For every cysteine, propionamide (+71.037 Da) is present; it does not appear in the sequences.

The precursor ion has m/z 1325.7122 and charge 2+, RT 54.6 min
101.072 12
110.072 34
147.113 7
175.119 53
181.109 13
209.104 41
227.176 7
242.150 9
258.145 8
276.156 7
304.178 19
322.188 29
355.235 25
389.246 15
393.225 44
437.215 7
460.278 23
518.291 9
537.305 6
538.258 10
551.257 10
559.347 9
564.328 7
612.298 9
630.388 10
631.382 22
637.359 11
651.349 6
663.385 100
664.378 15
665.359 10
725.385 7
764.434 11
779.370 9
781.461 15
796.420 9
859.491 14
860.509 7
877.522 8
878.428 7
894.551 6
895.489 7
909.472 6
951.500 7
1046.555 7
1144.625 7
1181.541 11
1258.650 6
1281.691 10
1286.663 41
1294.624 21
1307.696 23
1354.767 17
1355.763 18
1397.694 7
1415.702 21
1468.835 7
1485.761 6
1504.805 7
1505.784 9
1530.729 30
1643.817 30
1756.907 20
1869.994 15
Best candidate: LLQVGGNVLLLDEPTNDLDIETLR (0.90)
Modifications: none | Calculated mass: 2649.4225 Da | Error: -4.8 ppm | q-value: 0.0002 | Order not fixed by the main ion series: V4-V8, P14-D17, L18-D19, T22-L23
Ion assignments:
y1 175.12
y3 389.25
y4 518.29
y5 631.38
y7 859.49
y11 1286.66
y12 1415.70
y13 1530.73
y14 1643.82
y15 1756.91
y16 1869.99
b2 227.18
b3 355.24
b8 781.46
b9 894.55
y12-H2O 1397.69
b7-H2O 664.38
b7-NH3 665.36
b8-NH3 764.43
b9-NH3 877.52
immonium Q 101.07

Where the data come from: The proteins had been digested by trypsin. Note that the instrument was Q Exactive.